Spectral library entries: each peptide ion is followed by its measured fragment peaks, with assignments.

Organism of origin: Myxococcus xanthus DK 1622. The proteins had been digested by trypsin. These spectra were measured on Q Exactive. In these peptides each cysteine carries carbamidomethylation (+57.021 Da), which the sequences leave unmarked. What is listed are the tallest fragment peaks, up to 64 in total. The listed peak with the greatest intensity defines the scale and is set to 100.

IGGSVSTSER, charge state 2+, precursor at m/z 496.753
(69.07 5)
(70.07 13)
(72.08 8) "imm. V"
(74.06 1) "imm. T"
(84.08 2)
(86.10 100) "imm. L/I"
(102.06 1) "imm. E"
(104.05 5)
(112.09 2) "imm. R-NH3"
(129.10 7)
(136.08 2)
(143.12 6) "a(2)"
(157.11 2) "y(1)-H2O"
(158.09 5) "y(1)-NH3"
(171.11 17) "b(2)"
(173.13 5)
(175.12 19) "y(1)"
(202.08 2)
(226.12 2)
(228.13 5) "b(3)"
(246.15 2)
(255.15 2)
(283.14 2)
(297.16 5) "b(4)-H2O"
(369.19 2)
(374.18 2) "y(7)-H2O++"
(488.72 10)
(492.24 3) "y(4)"
(557.27 3)
(579.27 20) "y(5)"
(678.34 10) "y(6)"
(765.36 7) "y(7)"
(822.39 13) "y(8)"
(837.36 2)
(861.41 3) "y(9)-H2O"
(879.41 41) "y(9)"
Estimated confidence: 0.99

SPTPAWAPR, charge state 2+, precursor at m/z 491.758
(70.07 80) "imm. P"
(72.08 16)
(74.06 57) "imm. T"
(84.05 10)
(86.10 18)
(104.05 17)
(110.07 3)
(112.09 4) "imm. R-NH3"
(115.09 4)
(116.07 2)
(120.08 4)
(127.09 6)
(129.10 3)
(136.08 3)
(141.10 9) "internal PA-CO"
(142.09 2)
(153.10 5)
(155.08 2)
(157.10 44) "a(2)"
(159.09 5) "imm. W"
(169.10 15) "internal PA"
(171.11 13) "internal PT-CO"
(175.12 18) "y(1)"
(181.10 4) "internal PT-H2O"
(185.09 50) "b(2)"
(187.11 49)
(199.11 14) "internal PT"
(208.11 2)
(212.14 4)
(215.10 10)
(217.08 4)
(224.10 7)
(233.10 2)
(240.13 4)
(241.12 3)
(242.11 5)
(251.07 2)
(252.13 15) "internal TPA-H2O"
(255.14 33) "y(2)-NH3"
(261.09 2)
(268.13 6) "b(3)-H2O"
(270.15 2) "internal TPA"
(272.17 15) "y(2)"
(286.14 15) "b(3)"
(326.18 2) "y(3)-NH3"
(343.21 13) "y(3)"
(349.19 39) "y(6)++"
(355.18 5) "internal PAW"
(377.20 3)
(390.13 2)
(390.71 12) "y(7)-H2O++"
(399.72 5) "y(7)++"
(426.22 5) "internal PAWA"
(506.24 6)
(529.29 37) "y(4)"
(575.35 3)
(600.33 26) "y(5)"
(635.28 6)
(636.29 10)
(697.38 100) "y(6)"
(754.40 5)
(766.32 4)
(767.32 18)
(798.43 19) "y(7)"
Estimated confidence: 0.99